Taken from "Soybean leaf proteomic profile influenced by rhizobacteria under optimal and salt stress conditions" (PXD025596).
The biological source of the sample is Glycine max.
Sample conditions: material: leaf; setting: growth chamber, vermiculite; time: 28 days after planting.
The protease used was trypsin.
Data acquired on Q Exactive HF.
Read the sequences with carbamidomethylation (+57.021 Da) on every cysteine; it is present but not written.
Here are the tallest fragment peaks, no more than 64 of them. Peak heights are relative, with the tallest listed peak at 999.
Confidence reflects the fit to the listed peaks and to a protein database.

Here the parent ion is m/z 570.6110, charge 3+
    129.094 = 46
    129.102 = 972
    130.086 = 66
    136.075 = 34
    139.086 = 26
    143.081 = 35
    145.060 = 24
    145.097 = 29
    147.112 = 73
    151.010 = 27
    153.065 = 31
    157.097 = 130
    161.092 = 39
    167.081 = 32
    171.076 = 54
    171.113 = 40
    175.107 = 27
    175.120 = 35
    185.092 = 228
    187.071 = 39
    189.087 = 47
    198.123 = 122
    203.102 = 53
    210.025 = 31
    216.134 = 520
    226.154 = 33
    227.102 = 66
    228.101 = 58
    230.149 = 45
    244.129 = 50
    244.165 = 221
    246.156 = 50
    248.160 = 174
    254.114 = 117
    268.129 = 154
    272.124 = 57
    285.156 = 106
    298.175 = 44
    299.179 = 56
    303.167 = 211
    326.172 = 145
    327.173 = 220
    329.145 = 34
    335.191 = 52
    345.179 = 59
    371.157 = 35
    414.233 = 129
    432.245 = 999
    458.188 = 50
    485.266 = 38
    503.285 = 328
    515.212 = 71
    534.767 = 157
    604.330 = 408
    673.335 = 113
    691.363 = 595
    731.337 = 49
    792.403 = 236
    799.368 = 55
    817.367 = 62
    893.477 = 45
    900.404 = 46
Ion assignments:
| m/z | ion |
|---|---|
| 147.112 | y1 |
| 248.160 | y2 |
| 335.191 | y3 |
| 432.245 | y4 |
| 503.285 | y5 |
| 604.330 | y6 |
| 691.363 | y7 |
| 792.403 | y8 |
| 216.134 | b2 |
| 303.167 | b3 |
| 244.129 | b5++ |
| 817.367 | b9 |
| 129.102 | y1-H2O |
| 130.086 | y1-NH3 |
| 230.149 | y2-H2O |
| 414.233 | y4-H2O |
| 485.266 | y5-H2O |
| 198.123 | b2-H2O |
| 285.156 | b3-H2O |
| 143.081 | b3-H2O++ |
| 900.404 | b10-H2O |
| 145.060 | internal SG |
| 157.097 | internal SP-CO |
| 161.092 | internal ST-CO |
| 167.081 | internal SP-H2O |
| 171.076 | internal ST-H2O |
| 175.107 | internal TT-CO |
| 185.092 | internal SP |
| 187.071 | internal GE |
| 189.087 | internal ST |
| 203.102 | internal TT |
| 254.114 | internal SPS-H2O |
| 272.124 | internal SPS |
| 329.145 | internal SPSG |
| 371.157 | internal PSGE |
| 515.212 | internal PSGEGS |
Top candidate: SKSPSGEGSTTSTAPSTK - very strong, 99%
Modifications: none
Elemental formula: C68H116N20O31
Intensity explained: 77%
Bonds covered: 12 of 17
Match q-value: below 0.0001
Residues whose order the peaks leave open: S1-K2, P4-S5, G6-S9